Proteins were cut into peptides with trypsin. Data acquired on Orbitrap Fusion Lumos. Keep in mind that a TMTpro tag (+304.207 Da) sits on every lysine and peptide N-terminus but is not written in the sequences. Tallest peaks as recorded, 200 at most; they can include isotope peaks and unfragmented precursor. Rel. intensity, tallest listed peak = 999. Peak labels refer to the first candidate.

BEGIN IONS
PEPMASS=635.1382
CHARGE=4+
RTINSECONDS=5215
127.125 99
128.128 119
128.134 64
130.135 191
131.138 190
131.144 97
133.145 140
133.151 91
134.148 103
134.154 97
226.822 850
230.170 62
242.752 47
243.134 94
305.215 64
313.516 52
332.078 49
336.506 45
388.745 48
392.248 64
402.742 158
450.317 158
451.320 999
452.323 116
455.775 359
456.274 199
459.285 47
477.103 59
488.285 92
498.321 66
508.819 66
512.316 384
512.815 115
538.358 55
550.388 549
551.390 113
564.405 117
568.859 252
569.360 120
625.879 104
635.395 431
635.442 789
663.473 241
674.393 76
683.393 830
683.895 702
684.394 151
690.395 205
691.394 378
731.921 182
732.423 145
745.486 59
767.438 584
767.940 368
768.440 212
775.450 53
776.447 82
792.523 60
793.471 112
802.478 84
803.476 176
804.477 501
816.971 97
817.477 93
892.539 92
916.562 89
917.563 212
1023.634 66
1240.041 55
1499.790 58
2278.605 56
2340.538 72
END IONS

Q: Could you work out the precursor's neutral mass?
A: 2536.524 Da = 4 × (m/z − 1.00728).

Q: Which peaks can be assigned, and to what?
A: 451.32 (y1), 550.39 (y2), 663.47 (y3), 792.52 (y4), 538.36 (y7^2+), 455.78 (b6^2+), 1023.63 (b7), 512.32 (b7^2+), 568.86 (b8^2+), 625.88 (b9^2+), 683.39 (b10^2+), 731.92 (b11^2+), 767.44 (b12^2+), 816.97 (b13^2+), 892.54 (b6-18), 674.39 (b10-18^2+), 243.13 (LE internal), 305.22 (intact tag), 127.13 (reporter ion), 128.13 (reporter ion), 128.13 (reporter ion), 130.14 (reporter ion), 131.14 (reporter ion), 131.14 (reporter ion), 133.15 (reporter ion), 133.15 (reporter ion), 134.15 (reporter ion), 134.15 (reporter ion), 452.32 (y1 isotope), 456.27 (b6^2+ isotope), 512.82 (b7^2+ isotope), 551.39 (y2 isotope), 569.36 (b8^2+ isotope), 683.90 (b10^2+ isotope), 684.39 (b10^2+ 2nd isotope), 732.42 (b11^2+ isotope), 767.94 (b12^2+ isotope), 768.44 (b12^2+ 2nd isotope), 817.48 (b13^2+ isotope)

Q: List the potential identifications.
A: IGHGIQIINDPAVLELVK, almost certain